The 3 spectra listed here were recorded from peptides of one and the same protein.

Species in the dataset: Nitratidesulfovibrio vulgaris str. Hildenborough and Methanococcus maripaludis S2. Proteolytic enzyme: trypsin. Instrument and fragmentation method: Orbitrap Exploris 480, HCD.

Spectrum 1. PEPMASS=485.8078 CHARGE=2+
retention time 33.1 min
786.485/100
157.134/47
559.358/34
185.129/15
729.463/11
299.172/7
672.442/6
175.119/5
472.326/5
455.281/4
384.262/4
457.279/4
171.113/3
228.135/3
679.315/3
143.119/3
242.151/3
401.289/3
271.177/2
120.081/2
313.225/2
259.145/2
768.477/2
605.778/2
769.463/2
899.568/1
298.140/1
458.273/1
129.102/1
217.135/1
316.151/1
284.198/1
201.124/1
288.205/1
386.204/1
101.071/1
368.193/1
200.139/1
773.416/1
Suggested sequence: ALGGISALLR, 99%
Peak identities: 143.12 LG-CO internal, 157.13 a2, 171.11 LG internal, 175.12 y1, 185.13 b2, 201.12 IS internal, 228.14 LGG internal, 242.15 b3, 271.18 y2-NH3, 288.21 y2, 299.17 b4, 384.26 y3-NH3, 401.29 y3, 472.33 y4, 559.36 y5, 672.44 y6, 729.46 y7, 768.48 y8-H2O, 769.46 y8-NH3, 786.49 y8, 899.57 y9

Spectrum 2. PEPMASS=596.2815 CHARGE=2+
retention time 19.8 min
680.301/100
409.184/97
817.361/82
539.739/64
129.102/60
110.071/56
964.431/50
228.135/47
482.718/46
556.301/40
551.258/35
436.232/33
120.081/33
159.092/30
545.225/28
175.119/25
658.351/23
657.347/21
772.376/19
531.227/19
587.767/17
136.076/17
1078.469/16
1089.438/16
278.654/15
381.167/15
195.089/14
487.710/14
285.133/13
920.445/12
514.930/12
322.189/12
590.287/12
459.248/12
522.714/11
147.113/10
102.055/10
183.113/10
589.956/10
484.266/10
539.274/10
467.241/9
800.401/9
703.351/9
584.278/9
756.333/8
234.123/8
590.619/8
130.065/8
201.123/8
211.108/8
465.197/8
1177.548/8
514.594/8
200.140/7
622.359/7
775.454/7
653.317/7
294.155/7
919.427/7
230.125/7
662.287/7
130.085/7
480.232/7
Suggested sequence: INFHEDFNR, 99%
Peak identities: 102.06 Imm-E, 110.07 Imm-H, 120.08 Imm-F, 175.12 y1, 200.14 a2, 211.11 b2-NH3, 228.14 b2, 285.13 FH internal, 409.18 y6^2, 436.23 y3, 482.72 y7^2, 531.23 y8-NH3^2, 539.74 y8^2, 551.26 y4, 587.77 precursor-NH3^2, 662.29 y5-H2O, 680.30 y5, 756.33 b6, 817.36 y6, 964.43 y7, 1078.47 y8
Looks chimeric with: WGHVKEQFDTPHFR, 3+, precursor 595.30. Ions: 322.19 y2, 381.17 b3, 459.25 y3, 556.30 y4, 657.35 y5, 772.38 y6

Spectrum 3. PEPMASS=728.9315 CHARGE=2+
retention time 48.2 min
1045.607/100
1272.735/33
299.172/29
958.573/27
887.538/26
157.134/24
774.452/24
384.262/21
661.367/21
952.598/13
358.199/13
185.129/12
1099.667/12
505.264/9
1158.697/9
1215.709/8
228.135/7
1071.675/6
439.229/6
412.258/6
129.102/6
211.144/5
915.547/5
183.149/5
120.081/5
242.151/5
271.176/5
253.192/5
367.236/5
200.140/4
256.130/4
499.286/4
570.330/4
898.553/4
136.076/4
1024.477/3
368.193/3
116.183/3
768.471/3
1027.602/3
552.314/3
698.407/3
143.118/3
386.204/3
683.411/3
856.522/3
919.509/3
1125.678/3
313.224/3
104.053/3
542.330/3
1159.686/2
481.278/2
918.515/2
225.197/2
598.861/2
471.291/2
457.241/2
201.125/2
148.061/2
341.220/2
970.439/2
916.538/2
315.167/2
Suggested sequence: ALGGISALLRFPIE, 99%
Peak identities: 120.08 Imm-F, 148.06 y1, 157.13 a2, 183.15 PI-CO internal, 185.13 b2, 201.13 IS internal, 211.14 PI internal, 228.14 LGG internal, 242.15 b3, 271.18 a4, 299.17 b4, 315.17 GGIS internal, 341.22 LGGI internal, 358.20 y3, 384.26 a5, 412.26 b5, 471.29 a6, 481.28 b6-H2O, 499.29 b6, 505.26 y4, 542.33 a7, 552.31 b7-H2O, 570.33 b7, 598.86 b12^2, 661.37 y5, 683.41 b8, 774.45 y6, 887.54 y7, 952.60 b10, 958.57 y8, 1027.60 y9-H2O, 1045.61 y9, 1071.68 a11, 1099.67 b11, 1158.70 y10, 1215.71 y11, 1272.74 y12

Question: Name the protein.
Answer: Protein pelota homolog (pelA, Q6M133, Methanococcus maripaludis).

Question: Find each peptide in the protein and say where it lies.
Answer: INFHEDFNR (70-78), ALGGISALLR (335-344), ALGGISALLRFPIE (335-348).

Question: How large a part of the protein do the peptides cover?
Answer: 7% of the protein: 23 of 348 residues.